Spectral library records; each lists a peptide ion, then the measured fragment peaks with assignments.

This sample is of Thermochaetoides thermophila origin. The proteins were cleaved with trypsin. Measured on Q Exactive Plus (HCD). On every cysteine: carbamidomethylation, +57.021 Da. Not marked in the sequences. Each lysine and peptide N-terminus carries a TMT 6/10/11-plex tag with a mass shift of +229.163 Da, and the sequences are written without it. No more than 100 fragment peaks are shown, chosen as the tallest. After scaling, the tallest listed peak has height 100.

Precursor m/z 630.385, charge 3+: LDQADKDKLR
110.071 7
155.125 3
158.136 5
159.132 3
173.149 3
173.464 8
173.473 4
175.118 15 y1
176.159 4
183.148 3
230.169 30 whole tag
248.180 25
315.258 3 a1
323.232 8 y3 2+
343.253 6 b1
344.180 4
376.274 15
392.223 3
458.280 20 b2
477.961 3 y8 3+
498.328 2
505.318 3
516.298 4
546.382 4
550.865 3 y5-NH3 2+
555.793 15
559.376 41 y5 2+
564.354 7
570.332 4
570.836 6
571.274 3
571.999 2
578.009 4
578.349 16
586.338 3 b3
586.853 2
605.293 3
606.361 2
608.842 8
610.373 15
613.841 2 b7-H2O 2+
615.337 3
616.379 3
616.700 2
616.894 2 y6 2+
619.367 3
621.353 5
621.837 5
622.846 14 b7 2+
624.044 2
624.382 18 precursor-H2O 3+
624.712 60 precursor-NH3 3+
645.459 14 y3
662.842 6
679.386 3
684.389 2
689.362 3
707.430 3 y8-H2O 2+
707.924 7 y8-NH3 2+
713.414 4
714.880 2
716.436 25 y8 2+
724.386 3
748.448 2
758.917 3
765.439 5 y9-NH3 2+
772.402 26 b5
773.951 9 y9 2+
778.450 5
787.955 4
801.479 4 b8 2+
820.935 3
829.481 2
830.496 8
835.454 3
836.496 2
836.996 4
844.020 3
844.520 3
849.485 2
857.000 2
857.502 15
858.002 20
863.478 2
864.488 3
864.993 6
865.496 16
866.010 44
866.510 100
867.445 6
867.528 41
869.002 13
869.488 8
881.010 3
883.013 2
960.621 2
1087.565 3
1101.494 3
1244.681 5 b7
1575.871 2
Estimated confidence: 0.99

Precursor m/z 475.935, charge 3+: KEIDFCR
110.071 20
112.087 8 R-NH3 immonium
112.112 3
115.086 3
116.070 4
120.080 9 F immonium
133.043 9 C(cam) immonium
136.075 4
158.092 9 y1-NH3
167.055 4
173.149 3
173.463 7
173.473 3
175.119 26 y1
176.159 3
188.159 3
211.180 9
225.042 4
230.170 37 whole tag
239.094 7
248.180 16
257.171 7
280.219 7
292.689 2
294.217 4 b1 2+
295.102 2
299.061 5
318.122 8 y2-NH3
344.741 11
358.738 17 b2 2+
365.237 3
369.214 6
376.275 21
391.208 2
401.282 4
415.280 6 b3 2+
425.278 3
426.728 18
436.802 4
438.221 4
445.597 8
451.789 9
460.280 3
461.928 3
463.307 4
465.192 3 y3-NH3
469.932 4 precursor-H2O 3+
470.263 6 precursor-NH3 3+
472.293 10
472.794 100 b4 2+
482.217 51 y3
487.305 5
489.359 4
492.800 3
513.334 8
532.329 7
535.790 4
537.831 6
546.328 19 b5 2+
551.828 31
554.347 4
555.342 4
559.340 3
575.314 7
576.390 9
580.839 5
584.371 7
587.365 3
595.281 7
597.244 8 y4
598.817 9
599.842 3
601.362 10
612.346 15
625.821 6
626.336 10 b6 2+
627.331 8
634.334 28
634.835 94
637.355 12
648.833 2
649.330 3
650.339 5
657.903 3
669.377 2
691.418 4
710.328 9 y5
738.377 12
786.453 6
787.453 13
790.462 7
839.369 10 y6
875.439 6
1004.469 4
1094.528 2
1109.542 4
1111.534 14
1113.558 6
1115.559 8
1117.552 8
Estimated confidence: 0.99

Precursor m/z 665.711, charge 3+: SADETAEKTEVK
102.277 1
102.282 1
102.333 2
102.337 1
102.389 1
110.071 2
173.149 4
173.464 7
173.474 2
175.118 1
230.170 18 whole tag
248.180 4
289.206 2 a1
317.201 4 b1
343.253 3
376.275 7 y1
388.239 3 b2
430.285 1
433.296 2
445.261 1
475.343 5 y2
501.322 2
502.304 1
503.265 12 b3
531.847 8 y5 2+
537.821 2
570.353 2
575.349 3
592.352 1
596.370 1 y6 2+
596.869 2 y6 2+ isotope
601.367 2
602.370 29
604.387 3 y3
611.306 1
611.808 3
614.339 2
631.890 2 y7 2+
632.310 4 b4
642.352 1
645.849 6 b8 2+
648.357 2
650.706 2
651.038 6
655.371 2
659.376 3
659.709 12 precursor-H2O 3+
660.698 1
674.354 1
682.416 6 y8 2+
685.381 2
696.375 2 b9 2+
696.871 2 b9 2+ isotope
705.431 6 y4
713.393 2
733.354 2 b5
737.928 1 y9-H2O 2+
738.432 2 y9-H2O 2+ isotope
746.432 2
746.936 17 y9 2+
760.393 1
760.895 8 b10 2+
776.398 1 a6
795.938 1 y10-NH3 2+
796.931 1
804.389 2 b6
804.449 3 y10 2+
809.932 1
810.425 4 b11 2+
819.436 3
839.968 5 y11 2+
840.466 6 y11 2+ isotope
842.953 1
843.944 2
874.474 1
874.983 1
883.482 13
897.481 1
897.986 2
899.491 2
902.986 2
908.582 1
910.486 4
910.990 5
911.996 11
919.001 11
919.500 36
920.504 64
921.005 100
933.432 5 b7
935.005 2
1338.725 1
1366.669 2
1611.839 1
1680.863 2
1684.886 2
1686.877 2
1928.908 1
1930.098 1
Estimated confidence: 0.99

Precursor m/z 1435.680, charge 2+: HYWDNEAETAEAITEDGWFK
105.131 2
110.071 3 H immonium
120.080 3 F immonium
138.055 9
138.599 3
143.742 3
144.334 3
144.341 4
145.272 4
150.347 7
160.768 4
171.283 4
171.291 7
173.149 7
173.457 8
173.464 100
173.474 19
175.156 7
196.003 6
230.169 90 whole tag
232.375 5
246.280 7
248.180 9
278.263 7
311.399 6
332.971 7
339.233 19 a1
342.338 8
366.225 8
367.228 69 b1
376.275 53 y1
382.709 7
383.532 6
394.276 7
397.337 7
397.369 10
405.491 7
474.346 7
502.297 15 a2
523.343 54 y2
530.291 46 b2
709.421 11 y3
716.367 20 b3
728.712 7
738.971 9
766.444 91 y4
788.345 7 b11 2+
788.842 11 b11 2+ isotope
819.455 7
831.398 55 b4
834.745 7
881.466 16 y5
903.818 7
905.447 6
941.133 9
945.437 19 b5
946.420 7
1010.503 17 y6
1046.479 8 a6
1073.491 7
1074.487 18 b6
1087.044 9
1111.559 27 y7
1145.507 12 b7
1198.918 7
1219.145 7
1224.651 7 y8
1248.013 7
1274.556 15 b8
1295.691 7 y9
1357.627 7
1375.596 9 b9
1400.379 7
1426.679 12 precursor-H2O 2+
1446.650 8 b10
1495.758 9 y11
1545.056 7
1575.675 11 b11
1646.711 7 b12
1648.164 7
1666.197 6
1703.788 7
1793.053 8
1927.916 8
1928.879 9
1930.028 15
1931.138 10
1961.873 7
1963.316 8
Estimated confidence: 0.99

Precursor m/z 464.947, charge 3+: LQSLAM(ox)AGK
120.081 3
136.075 3
138.055 11
155.081 7
157.125 2
173.128 2
173.467 7
191.084 7 AM(ox)-CO internal
202.053 5
212.102 3
219.079 8 AM(ox) internal
222.162 2
226.118 4
229.154 14
230.169 23 whole tag
236.159 3
248.180 3
255.144 2
257.662 7
265.677 2
270.670 8
279.183 2
279.674 3
283.667 2
284.123 2
284.667 2
294.188 13 y4-CH4SO 2+
301.242 4
313.215 2
313.242 3
315.258 3 a1
322.220 3
326.187 4 y4 2+
327.212 4
329.238 10
329.707 8
336.217 5
343.253 11 b1
359.027 2
360.029 3
360.280 2
361.025 10
367.223 3
371.736 3
376.274 23 y1
396.224 3
424.736 3
431.084 2
432.293 4
433.296 99 y2
434.775 4
437.609 2
442.321 17
443.280 2
443.613 20 precursor-CH4SO 3+
457.295 2
463.310 2
471.311 28 b2
473.327 5
481.278 4
485.363 3
493.268 2
503.329 5
504.333 98 y3
513.358 37
514.317 18
516.797 2
530.349 12 a3
540.333 24 b3-H2O
545.307 11
548.323 16
557.339 4
558.343 100 b3
570.345 4
585.356 3
587.370 26 y4-CH4SO
587.858 2
593.835 4
612.427 5
615.365 2
622.344 2
625.420 2
626.371 2
628.395 2
643.433 21 a4
651.368 13 y4
653.418 10 b4-H2O
658.407 17 y5-CH4SO
669.449 7
670.435 4
671.427 72 b4
700.382 22
714.470 5 a5
722.404 5 y5
733.441 4
741.464 3
742.465 77 b5
825.503 2 b6-CH4SO
848.465 6
889.498 3 b6
Estimated confidence: 0.99

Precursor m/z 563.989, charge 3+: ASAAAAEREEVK
110.071 15
173.465 67
173.474 10
175.118 22
230.170 47 whole tag
248.180 34
292.300 5
301.206 8 b1
304.688 8
353.724 7
366.260 5
367.227 6
376.275 27 y1
377.225 6
395.827 5
397.450 6
436.751 6 y5-NH3 2+
440.178 4
445.267 8 y5 2+
447.234 6
457.244 21
465.268 5
469.296 5
473.252 5
475.342 13 y2
501.574 5
506.778 14
507.320 5
512.818 5
516.297 6
520.771 5
528.324 6
529.284 28
530.310 9 b4
532.325 14
534.771 5
537.214 6
537.939 5
541.300 9
541.794 4
544.292 8
545.194 6
546.297 18
549.979 5
551.017 6
551.325 5
557.993 9
558.315 5 precursor-NH3 3+
558.645 8 precursor-NH3 3+ isotope
560.328 8
571.327 15
586.370 6 y3-H2O
594.315 5
601.348 14 b5
604.385 7 y3
608.310 9 b10 2+
616.346 6 y9 2+
627.399 6
642.372 7
657.843 8 b11 2+
666.852 6
671.347 5
672.385 10 b6
675.697 5
684.701 6
689.758 5
694.721 5
695.380 10 y11 2+
709.070 5
722.898 5
730.894 12
733.428 6 y4
754.415 9
758.402 7
759.366 10
766.414 40
766.916 100
767.837 6
783.401 6
795.417 6
801.433 5 b7
809.715 5
816.447 7
821.008 5
836.942 5
859.425 5
862.451 12
886.841 4
898.451 6
940.512 6
969.490 6
970.500 13
972.512 6
1035.023 5
1137.085 5
1373.681 5
1375.697 8
1438.746 5
1540.375 5
1625.566 5
Estimated confidence: 0.99